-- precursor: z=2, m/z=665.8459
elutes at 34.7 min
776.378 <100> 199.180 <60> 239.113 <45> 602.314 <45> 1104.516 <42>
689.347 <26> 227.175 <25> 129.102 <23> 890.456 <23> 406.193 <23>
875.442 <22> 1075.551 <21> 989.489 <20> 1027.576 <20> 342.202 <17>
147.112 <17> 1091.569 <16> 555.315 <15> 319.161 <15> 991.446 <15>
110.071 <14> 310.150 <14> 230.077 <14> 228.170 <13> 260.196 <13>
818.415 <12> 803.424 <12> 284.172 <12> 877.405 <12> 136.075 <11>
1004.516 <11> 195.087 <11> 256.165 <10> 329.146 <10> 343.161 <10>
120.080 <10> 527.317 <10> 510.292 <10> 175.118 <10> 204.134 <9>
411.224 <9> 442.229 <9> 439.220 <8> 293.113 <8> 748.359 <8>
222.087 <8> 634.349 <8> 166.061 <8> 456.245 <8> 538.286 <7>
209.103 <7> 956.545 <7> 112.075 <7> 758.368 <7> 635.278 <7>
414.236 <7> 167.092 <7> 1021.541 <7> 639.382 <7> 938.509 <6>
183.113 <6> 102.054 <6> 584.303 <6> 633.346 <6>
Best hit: LLDNVSSPVSN[+0.9840]GK 0.98
PTMs: deamidation on N11
Chemical formula: C56H95N15O22
Explained intensity: 55%
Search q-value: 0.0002
Protein match: ATP synthase subunit b (atpF, A0A2M8MAV3)
Residues the ladder does not order: P8-V9
Peak annotations: 129.102 [y1-H2O]; 147.112 [y1]; 199.180 [a2]; 204.134 [y2]; 227.175 [b2]; 230.077 [int DN]; 319.161 [y3]; 329.146 [int DNV]; 342.202 [b3]; 343.161 [int LDN]; 406.193 [y4]; 439.220 [b4-NH3]; 442.229 [int LDNV]; 456.245 [b4]; 527.317 [a5]; 538.286 [b5-NH3]; 555.315 [b5]; 584.303 [y6-H2O]; 602.314 [y6]; 689.347 [y7]; 758.368 [y8-H2O]; 776.378 [y8]; 875.442 [y9]; 989.489 [y10]; 1104.516 [y11]

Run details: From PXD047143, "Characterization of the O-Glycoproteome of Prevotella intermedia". Source species: Prevotella intermedia ATCC 25611 = DSM 20706. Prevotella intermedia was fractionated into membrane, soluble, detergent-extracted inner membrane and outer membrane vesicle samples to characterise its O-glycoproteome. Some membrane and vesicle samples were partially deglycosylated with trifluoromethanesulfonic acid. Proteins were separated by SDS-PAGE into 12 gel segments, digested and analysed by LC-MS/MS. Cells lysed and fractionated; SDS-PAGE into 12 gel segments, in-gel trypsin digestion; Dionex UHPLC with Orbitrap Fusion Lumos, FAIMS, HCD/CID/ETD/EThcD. Recorded for this sample: strain: ATCC 25611. Proteins were cut into peptides with trypsin. Acquisition was done on Orbitrap Fusion Lumos.